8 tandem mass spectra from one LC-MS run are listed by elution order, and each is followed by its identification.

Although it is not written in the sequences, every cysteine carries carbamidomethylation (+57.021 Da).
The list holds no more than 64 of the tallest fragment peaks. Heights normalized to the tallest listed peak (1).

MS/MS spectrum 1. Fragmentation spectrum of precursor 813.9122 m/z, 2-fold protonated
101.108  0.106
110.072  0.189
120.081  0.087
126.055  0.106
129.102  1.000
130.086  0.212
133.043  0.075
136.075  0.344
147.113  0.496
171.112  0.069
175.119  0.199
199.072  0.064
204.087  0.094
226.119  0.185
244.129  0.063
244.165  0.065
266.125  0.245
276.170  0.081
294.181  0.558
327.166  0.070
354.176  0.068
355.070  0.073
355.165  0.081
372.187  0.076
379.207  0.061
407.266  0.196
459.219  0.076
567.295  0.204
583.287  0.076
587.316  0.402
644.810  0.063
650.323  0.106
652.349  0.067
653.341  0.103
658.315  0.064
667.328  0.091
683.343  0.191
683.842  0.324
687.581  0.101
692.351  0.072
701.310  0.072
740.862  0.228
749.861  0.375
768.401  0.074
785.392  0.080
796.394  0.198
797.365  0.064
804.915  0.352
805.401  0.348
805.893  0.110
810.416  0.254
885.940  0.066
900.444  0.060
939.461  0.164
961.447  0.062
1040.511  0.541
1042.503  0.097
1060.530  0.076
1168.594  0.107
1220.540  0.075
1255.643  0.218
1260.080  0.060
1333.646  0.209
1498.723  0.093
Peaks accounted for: a1 (101.108), imm. F (120.081), y1-H2O (129.102), y1-NH3 (130.086), imm. C(cam) (133.043), y1 (147.113), b2-H2O (226.119), b2 (244.129), y2-H2O (276.170), y2 (294.181), b3-H2O (354.176), b3-NH3 (355.165), b3 (372.187), y3 (407.266), b4 (459.219), y4 (567.295), b5 (587.316), b12-H2O(2+) (658.315), b12(2+) (667.328), y12-H2O(2+) (683.343), y12-NH3(2+) (683.842), y12(2+) (692.351), b13(2+) (740.862), y13(2+) (749.861), p-H2O(2+) (804.915), p-NH3(2+) (805.401), y7 (810.416), y8 (939.461), b9 (961.447), y9 (1040.511), b10-H2O (1042.503), b10 (1060.530), y10 (1168.594), b11 (1220.540), y11 (1255.643), b12 (1333.646), y13 (1498.723)
Sequences that fit:
* KDQSKTEGSVCLFK (very strong, 99%)
Matched intensity: 73%; Protein: A-kinase anchor protein 4 (AKAP4, Q5JQC9); Protein positions: 88-101; Species: Homo sapiens; Stretches of unproven order: G8-S9

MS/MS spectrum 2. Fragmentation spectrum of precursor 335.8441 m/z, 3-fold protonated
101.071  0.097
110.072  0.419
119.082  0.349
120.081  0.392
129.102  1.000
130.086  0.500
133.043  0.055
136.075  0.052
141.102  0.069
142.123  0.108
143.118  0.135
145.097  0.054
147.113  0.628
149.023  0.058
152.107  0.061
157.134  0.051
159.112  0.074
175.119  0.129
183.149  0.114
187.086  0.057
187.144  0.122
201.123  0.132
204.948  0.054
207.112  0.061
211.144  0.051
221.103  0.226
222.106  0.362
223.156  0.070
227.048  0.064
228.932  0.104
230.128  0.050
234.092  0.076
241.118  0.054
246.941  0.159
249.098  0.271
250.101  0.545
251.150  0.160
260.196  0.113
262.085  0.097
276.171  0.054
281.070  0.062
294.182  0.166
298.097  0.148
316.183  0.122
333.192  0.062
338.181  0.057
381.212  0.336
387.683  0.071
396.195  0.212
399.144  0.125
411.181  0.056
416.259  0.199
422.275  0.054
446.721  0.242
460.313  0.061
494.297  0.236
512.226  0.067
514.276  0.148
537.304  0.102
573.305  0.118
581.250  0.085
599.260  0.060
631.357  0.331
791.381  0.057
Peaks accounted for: imm. H (110.072), imm. F (120.081), y1-H2O (129.102), y1-NH3 (130.086), imm. C(cam) (133.043), y1 (147.113), a2 (187.144), y2-H2O (276.171), y2 (294.182), y5(2+) (316.183), int(HLS) (338.181), y3 (381.212), y6-NH3(2+) (387.683), y6(2+) (396.195), int(TCH) (399.144), int(CHL) (411.181), y7(2+) (446.721), y4 (494.297), b4 (512.226), y5 (631.357), y6 (791.381)
Sequences that fit:
* LTCHLSFK (very strong, 99%)
Matched intensity: 50%; Protein: Cilia- and flagella-associated protein 47 (CFAP47, Q6ZTR5); Protein positions: 1379-1386; Species: Homo sapiens; Stretches of unproven order: none

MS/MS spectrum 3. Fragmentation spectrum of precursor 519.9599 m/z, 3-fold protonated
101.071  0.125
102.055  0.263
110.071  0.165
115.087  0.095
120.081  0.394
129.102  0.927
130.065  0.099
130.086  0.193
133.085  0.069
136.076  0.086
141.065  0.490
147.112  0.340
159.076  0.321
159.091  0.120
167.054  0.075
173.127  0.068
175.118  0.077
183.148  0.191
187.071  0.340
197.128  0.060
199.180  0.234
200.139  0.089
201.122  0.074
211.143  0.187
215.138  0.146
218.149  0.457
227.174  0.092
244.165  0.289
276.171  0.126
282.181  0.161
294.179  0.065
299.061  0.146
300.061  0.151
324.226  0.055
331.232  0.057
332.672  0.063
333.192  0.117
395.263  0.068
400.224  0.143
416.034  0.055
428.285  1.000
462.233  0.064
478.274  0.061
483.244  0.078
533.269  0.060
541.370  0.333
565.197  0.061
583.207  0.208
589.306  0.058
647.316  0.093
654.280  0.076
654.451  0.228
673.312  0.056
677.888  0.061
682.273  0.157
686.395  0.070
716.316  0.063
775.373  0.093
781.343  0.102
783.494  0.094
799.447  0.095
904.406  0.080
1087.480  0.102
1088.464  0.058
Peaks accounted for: imm. Q (101.071), imm. E (102.055), imm. F (120.081), y1-H2O (129.102), y1-NH3 (130.086), y1 (147.112), a2 (159.076), int(LP-CO) (183.148), b2 (187.071), int(IL-CO) (199.180), y2-H2O (200.139), y2-NH3 (201.122), int(LP) (211.143), y2 (218.149), int(IL) (227.174), int(FK) (276.171), int(PIA) (282.181), int(ILP) (324.226), y3 (331.232), int(LPIA) (395.263), y4 (428.285), b4 (462.233), b5 (533.269), y5 (541.370), b6 (647.316), y6 (654.451), y12-NH3(2+) (677.888), y12(2+) (686.395), b7 (775.373), y7 (783.494), b8 (904.406)
Sequences that fit:
* ADFKANQEILPIAK (very strong, 99%)
Matched intensity: 65%; Protein: Sodium/potassium-transporting ATPase subunit alpha-4 (ATP1A4, Q13733); Protein positions: 439-452; Species: Homo sapiens; Stretches of unproven order: A1-D2, F3-K4

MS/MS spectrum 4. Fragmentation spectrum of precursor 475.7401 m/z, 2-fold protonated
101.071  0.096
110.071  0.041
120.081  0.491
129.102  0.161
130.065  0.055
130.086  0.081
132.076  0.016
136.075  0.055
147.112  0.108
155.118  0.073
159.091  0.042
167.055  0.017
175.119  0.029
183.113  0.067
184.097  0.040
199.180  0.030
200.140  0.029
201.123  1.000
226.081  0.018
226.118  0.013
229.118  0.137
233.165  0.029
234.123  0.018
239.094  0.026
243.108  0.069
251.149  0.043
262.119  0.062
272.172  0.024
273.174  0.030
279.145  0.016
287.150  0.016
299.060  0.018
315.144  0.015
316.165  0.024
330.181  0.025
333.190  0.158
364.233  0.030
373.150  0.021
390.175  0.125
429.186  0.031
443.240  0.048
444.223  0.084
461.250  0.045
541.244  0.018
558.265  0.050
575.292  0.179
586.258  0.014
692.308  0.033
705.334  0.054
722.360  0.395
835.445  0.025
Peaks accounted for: imm. Q (101.071), imm. F (120.081), y1-H2O (129.102), y1-NH3 (130.086), y1 (147.112), imm. W (159.091), a2 (201.123), b2 (229.118), int(FN-CO) (234.123), int(NQ) (243.108), int(FN) (262.119), int(QW-CO) (287.150), int(QW) (315.144), y2-NH3 (316.165), y2 (333.190), int(FNQ) (390.175), int(NQW) (429.186), y3-H2O (443.240), y3-NH3 (444.223), y3 (461.250), y4-NH3 (558.265), y4 (575.292), y5-NH3 (705.334), y5 (722.360), y6 (835.445)
Sequences that fit:
* N[Deamidated]LFNQWK (very strong, 99%)
Matched intensity: 81%; Protein: A-kinase anchor protein 4 (AKAP4, Q5JQC9); Protein positions: 410-416; Species: Homo sapiens; Stretches of unproven order: none

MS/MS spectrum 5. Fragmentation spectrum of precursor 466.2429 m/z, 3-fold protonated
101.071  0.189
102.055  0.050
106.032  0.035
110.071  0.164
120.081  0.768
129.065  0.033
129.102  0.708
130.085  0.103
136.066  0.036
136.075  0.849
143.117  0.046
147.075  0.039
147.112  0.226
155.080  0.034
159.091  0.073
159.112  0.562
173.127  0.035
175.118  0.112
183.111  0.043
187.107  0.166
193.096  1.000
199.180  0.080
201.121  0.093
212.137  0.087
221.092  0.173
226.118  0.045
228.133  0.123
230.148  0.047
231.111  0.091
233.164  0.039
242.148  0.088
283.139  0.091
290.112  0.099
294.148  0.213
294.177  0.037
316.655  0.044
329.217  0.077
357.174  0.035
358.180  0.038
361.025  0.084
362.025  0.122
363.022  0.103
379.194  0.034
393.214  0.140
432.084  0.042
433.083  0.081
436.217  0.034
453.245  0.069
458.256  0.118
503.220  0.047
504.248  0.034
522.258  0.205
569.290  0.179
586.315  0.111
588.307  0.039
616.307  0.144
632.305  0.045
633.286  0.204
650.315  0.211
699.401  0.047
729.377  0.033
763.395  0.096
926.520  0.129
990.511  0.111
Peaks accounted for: imm. Q (101.071), imm. E (102.055), y1-H2O (129.102), y1-NH3 (130.085), imm. Y (136.075), y1 (147.112), int(SV-CO) (159.112), int(SV) (187.107), a2 (193.096), b2 (221.092), int(GGL) (228.133), y2-CH4SO (230.148), int(LQ) (242.148), b3-H2O (290.112), y2 (294.148), y5-H2O(2+) (316.655), y3-CH4SO (329.217), int(QEV) (357.174), y3 (393.214), y8-H2O(2+) (458.256), b6-H2O (503.220), y4-H2O (504.248), y4 (522.258), y5-CH4SO (586.315), b7-H2O (616.307), y5-H2O (632.305), y5-NH3 (633.286), y5 (650.315), y6-CH4SO (699.401), y6 (763.395), y9-CH4SO (926.520), y9 (990.511)
Sequences that fit:
* GYSVGGLLQEVM[Oxidation]K (very strong, 99%)
Matched intensity: 69%; Protein: A-kinase anchor protein 4 (AKAP4, Q5JQC9); Protein positions: 815-827; Species: Homo sapiens; Stretches of unproven order: G1-Y2, S3-V4, G5-L7

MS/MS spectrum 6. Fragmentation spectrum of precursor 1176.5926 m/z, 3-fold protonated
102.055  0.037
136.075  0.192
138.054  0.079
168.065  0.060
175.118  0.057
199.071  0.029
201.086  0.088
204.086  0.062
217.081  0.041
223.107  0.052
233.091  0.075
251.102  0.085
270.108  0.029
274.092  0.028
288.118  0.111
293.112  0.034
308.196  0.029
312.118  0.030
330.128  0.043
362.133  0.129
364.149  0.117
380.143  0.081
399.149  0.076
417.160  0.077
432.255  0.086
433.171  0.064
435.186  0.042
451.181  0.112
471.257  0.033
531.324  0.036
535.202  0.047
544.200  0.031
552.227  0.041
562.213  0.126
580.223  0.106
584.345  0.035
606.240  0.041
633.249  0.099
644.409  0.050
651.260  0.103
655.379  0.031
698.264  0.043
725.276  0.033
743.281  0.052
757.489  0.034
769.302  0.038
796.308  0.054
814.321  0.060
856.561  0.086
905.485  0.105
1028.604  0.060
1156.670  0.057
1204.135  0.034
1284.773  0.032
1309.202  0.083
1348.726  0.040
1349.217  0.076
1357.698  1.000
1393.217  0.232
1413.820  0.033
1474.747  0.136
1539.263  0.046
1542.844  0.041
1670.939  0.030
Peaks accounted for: imm. E (102.055), imm. Y (136.075), y1 (175.118), int(SE-H2O) (199.071), int(EA) (201.086), int(SE) (217.081), a2 (223.107), b2-H2O (233.091), b2 (251.102), int(SEA-H2O) (270.108), int(SEA) (288.118), int(EY) (293.112), int(PPI) (308.196), int(EAE-H2O) (312.118), int(EAE) (330.128), b3-H2O (362.133), int(AEY) (364.149), b3 (380.143), int(SEAE) (417.160), y4 (432.255), b4-H2O (433.171), int(AEYA) (435.186), b4 (451.181), int(PPIY) (471.257), y5 (531.324), a5 (552.227), b5-H2O (562.213), b5 (580.223), int(PPIYI) (584.345), y6 (644.409), int(PPIYIA) (655.379), b6-H2O (725.276), b6 (743.281), y7 (757.489), b7-H2O (796.308), b7 (814.321), y8 (856.561), y10 (1028.604), y11 (1156.670), y21(2+) (1204.135), y12 (1284.773), y23(2+) (1309.202), y24-H2O(2+) (1348.726), y24-NH3(2+) (1349.217), y25(2+) (1393.217), y13 (1413.820), y26(2+) (1474.747), y14 (1542.844), y15 (1670.939)
Sequences that fit:
* YSEAEYAPPIYIAEMEKEEKQGDVILVSGIR (very strong, 99%)
Matched intensity: 64%; Protein: Nuclear pore membrane glycoprotein 210-like (NUP210L, Q5VU65); Protein positions: 193-223; Species: Homo sapiens; Stretches of unproven order: Y1-S2, P9-I10, Y11-E16, G22-D23, S28-I30

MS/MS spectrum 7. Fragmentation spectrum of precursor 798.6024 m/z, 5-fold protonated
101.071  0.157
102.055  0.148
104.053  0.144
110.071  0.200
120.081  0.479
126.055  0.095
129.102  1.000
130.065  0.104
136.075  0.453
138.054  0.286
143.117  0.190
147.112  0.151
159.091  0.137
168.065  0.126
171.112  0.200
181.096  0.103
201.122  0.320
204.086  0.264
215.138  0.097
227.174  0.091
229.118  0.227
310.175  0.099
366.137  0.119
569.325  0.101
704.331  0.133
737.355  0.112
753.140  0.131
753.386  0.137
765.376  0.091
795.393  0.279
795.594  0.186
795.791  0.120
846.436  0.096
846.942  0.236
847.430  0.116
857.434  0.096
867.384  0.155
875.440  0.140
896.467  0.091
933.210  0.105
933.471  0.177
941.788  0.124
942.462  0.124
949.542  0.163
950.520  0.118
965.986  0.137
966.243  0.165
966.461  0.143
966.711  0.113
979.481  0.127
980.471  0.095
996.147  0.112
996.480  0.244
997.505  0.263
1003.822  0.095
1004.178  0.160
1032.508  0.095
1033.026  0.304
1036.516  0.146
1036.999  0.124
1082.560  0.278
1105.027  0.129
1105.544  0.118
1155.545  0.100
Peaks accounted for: imm. Q (101.071), imm. E (102.055), imm. M (104.053), imm. H (110.071), y1-H2O (129.102), imm. Y (136.075), y1 (147.112), y6 (704.331), a7 (847.430), b7-H2O (857.434), y7 (867.384), b7 (875.440), y24(3+) (941.788), y8 (980.471), y25(3+) (996.147), y25(3+) iso1 (996.480), b25(3+) (1003.822), y17(2+) (1036.516), y18(2+) (1105.027), y19(2+) (1155.545)
Sequences that fit:
* KMLEEIMKYEASILTHDSSIRYLQEIYNSNNQK (strong, 90%)
Matched intensity: 35%; Protein: Fibrinogen gamma chain (FGG, P02679); Protein positions: 114-146; Species: Homo sapiens; Stretches of unproven order: K1-M7, E10-L14, D17-E25, N28-Q32

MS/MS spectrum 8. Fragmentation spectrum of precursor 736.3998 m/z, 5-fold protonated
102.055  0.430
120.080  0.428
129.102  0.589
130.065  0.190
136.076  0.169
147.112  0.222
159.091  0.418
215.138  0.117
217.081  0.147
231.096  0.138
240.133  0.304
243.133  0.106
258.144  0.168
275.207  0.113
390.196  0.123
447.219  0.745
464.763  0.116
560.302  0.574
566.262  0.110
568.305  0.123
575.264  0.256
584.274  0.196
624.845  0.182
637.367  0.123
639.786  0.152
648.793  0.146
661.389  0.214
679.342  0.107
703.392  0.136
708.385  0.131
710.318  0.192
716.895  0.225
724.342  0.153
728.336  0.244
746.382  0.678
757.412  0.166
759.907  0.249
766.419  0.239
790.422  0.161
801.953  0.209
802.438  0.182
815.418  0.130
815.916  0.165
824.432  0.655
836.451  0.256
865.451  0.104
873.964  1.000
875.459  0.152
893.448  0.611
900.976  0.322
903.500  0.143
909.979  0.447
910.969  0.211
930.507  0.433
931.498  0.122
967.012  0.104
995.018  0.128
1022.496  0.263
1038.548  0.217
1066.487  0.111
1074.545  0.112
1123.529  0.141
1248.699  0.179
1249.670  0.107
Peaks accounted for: a1 (102.055), y1-H2O (129.102), y1 (147.112), int(EI-CO) (215.138), int(SE) (217.081), b2-H2O (240.133), int(EI) (243.133), b2 (258.144), y2 (275.207), b10(2+) (568.305), b11(2+) (624.845), y11(2+) (637.367), y6 (661.389), b13-NH3(2+) (708.385), b13(2+) (716.895), b14-H2O(2+) (757.412), y13(2+) (759.907), b14(2+) (766.419), y7 (790.422), b15(2+) (801.953), y14-H2O(2+) (815.418), y14-NH3(2+) (815.916), y14(2+) (824.432), b16-H2O(2+) (836.451), y15-NH3(2+) (865.451), y15(2+) (873.964), b17-H2O(2+) (900.976), y8 (903.500), b17(2+) (909.979), y16(2+) (930.507), y17(2+) (995.018), y18(2+) (1038.548), b11 (1248.699)
Sequences that fit:
* EKEILLSNAHIPSVASEIVENMLEKLESAVEKK (very strong, 99%)
Matched intensity: 53%; Protein: Fibrous sheath-interacting protein 2 (FSIP2, Q5CZC0); Protein positions: 741-773; Species: Homo sapiens; Stretches of unproven order: E1-K2, E3-H10, P12-S13, N21-M22, L23-K25, S28-E31

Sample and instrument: Sample origin: Homo sapiens. The sample: material: ejaculated spermatozoa. Proteins were proteolysed with trypsin. Fragmentation | HCD.